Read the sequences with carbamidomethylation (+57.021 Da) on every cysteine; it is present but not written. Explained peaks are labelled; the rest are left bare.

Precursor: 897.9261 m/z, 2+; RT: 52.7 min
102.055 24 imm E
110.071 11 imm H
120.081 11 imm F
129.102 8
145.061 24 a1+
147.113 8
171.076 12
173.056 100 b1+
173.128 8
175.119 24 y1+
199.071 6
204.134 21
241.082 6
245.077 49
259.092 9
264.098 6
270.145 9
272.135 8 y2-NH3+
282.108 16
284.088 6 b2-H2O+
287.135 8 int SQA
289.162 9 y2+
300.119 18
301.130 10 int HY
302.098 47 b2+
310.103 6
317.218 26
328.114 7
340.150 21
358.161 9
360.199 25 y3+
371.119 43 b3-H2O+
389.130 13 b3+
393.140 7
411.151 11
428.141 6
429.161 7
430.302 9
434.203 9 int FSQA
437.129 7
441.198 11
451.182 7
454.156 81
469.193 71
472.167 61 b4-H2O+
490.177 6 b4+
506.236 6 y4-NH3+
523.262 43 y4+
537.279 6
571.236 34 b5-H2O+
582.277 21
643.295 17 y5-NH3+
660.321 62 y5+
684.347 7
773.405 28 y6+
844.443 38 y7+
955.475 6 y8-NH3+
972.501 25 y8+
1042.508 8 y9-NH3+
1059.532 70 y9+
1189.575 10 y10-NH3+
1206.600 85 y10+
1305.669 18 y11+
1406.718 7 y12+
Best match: [Carbamyl]-EESTVFSQAIHYANR, 99%
Calculated mass: 1793.8333 Da | Matched intensity: 64% | Taxon: Homo sapiens | Precursor neutral mass: 1793.838 Da | Order taken from the database: none

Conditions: Sample organism: Homo sapiens. Conditions of this sample: clinical group: histologically normal; time: adult; material: CD4+ T cells; extract: basic reversed-phase peptide fractionation; method: basic reversed-phase fractionation, LTQ Orbitrap Velos; fraction: 08. Enzymatic digestion was performed using trypsin. Fragmentation type: HCD.